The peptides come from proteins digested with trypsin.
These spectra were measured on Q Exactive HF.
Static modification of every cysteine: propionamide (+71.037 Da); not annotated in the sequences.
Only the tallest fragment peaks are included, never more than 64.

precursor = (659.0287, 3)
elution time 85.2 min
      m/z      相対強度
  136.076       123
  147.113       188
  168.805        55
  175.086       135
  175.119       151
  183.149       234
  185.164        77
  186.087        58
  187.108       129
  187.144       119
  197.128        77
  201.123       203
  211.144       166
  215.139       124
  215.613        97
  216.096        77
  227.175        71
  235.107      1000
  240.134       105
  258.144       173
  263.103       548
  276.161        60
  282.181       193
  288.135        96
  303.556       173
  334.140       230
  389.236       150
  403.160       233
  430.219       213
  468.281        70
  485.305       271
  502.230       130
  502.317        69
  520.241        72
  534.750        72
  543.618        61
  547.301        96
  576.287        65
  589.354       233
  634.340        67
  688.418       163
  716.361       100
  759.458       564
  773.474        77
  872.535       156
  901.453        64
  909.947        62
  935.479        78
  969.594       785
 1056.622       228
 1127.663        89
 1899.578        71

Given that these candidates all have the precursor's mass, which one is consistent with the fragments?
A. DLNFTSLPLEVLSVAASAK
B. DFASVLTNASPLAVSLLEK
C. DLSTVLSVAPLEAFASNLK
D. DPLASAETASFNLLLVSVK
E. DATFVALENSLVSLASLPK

B, that is, DFASVLTNASPLAVSLLEK.

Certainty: 0.99
Matched peaks:
m/z 147.113: y1
m/z 276.161: y2
m/z 389.236: y3
m/z 502.317: y4
m/z 589.354: y5
m/z 688.418: y6
m/z 759.458: y7
m/z 872.535: y8
m/z 969.594: y9
m/z 485.305: y9++
m/z 1056.622: y10
m/z 1127.663: y11
m/z 263.103: b2
m/z 334.140: b3
m/z 520.241: b5
m/z 258.144: y2-H2O
m/z 403.160: b4-H2O
m/z 502.230: b5-H2O
m/z 716.361: b7-H2O
m/z 901.453: b9-H2O
m/z 235.107: a2
m/z 183.149: PL-CO internal
m/z 186.087: NA internal
m/z 187.108: SV internal
m/z 187.144: LT-CO internal
m/z 197.128: LT-H2O internal
m/z 201.123: SL internal
m/z 211.144: PL internal
m/z 215.139: LT internal
m/z 216.096: TN internal
m/z 227.175: LL internal
m/z 282.181: PLA internal
m/z 468.281: PLAVS internal